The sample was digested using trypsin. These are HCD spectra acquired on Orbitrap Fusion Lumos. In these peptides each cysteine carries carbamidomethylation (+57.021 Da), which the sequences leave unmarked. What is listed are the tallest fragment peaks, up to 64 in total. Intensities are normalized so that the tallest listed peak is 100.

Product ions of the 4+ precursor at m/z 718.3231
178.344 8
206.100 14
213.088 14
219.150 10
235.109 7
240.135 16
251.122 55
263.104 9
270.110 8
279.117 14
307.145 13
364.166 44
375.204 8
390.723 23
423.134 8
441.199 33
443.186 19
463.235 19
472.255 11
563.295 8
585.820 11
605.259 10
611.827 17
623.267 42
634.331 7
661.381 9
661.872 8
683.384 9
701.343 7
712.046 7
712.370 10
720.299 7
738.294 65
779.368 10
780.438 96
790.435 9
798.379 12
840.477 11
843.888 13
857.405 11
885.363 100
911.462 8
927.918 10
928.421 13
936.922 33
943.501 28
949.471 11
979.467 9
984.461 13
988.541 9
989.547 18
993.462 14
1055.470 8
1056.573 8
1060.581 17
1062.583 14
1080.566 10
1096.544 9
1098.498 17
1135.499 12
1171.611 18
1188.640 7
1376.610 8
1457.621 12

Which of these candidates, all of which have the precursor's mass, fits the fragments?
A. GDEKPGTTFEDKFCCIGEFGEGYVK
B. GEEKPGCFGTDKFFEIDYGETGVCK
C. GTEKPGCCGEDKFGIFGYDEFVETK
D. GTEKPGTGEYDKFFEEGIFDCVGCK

D fits best.

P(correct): 99%
What each peak is: 270.110 b3-H2O; 307.145 y2; 364.166 y3; 423.134 int. FDC; 443.186 y7(2+); 463.235 y4; 605.259 int. PGTGEY; 623.267 y5; 738.294 y6; 779.368 b14(2+); 843.888 b15(2+); 857.405 b9; 885.363 y7; 927.918 b17-H2O(2+); 928.421 b17-H2O(2+) 13C; 936.922 b17(2+); 984.461 b18-H2O(2+); 993.462 b18(2+); 1055.470 y9; 1135.499 b11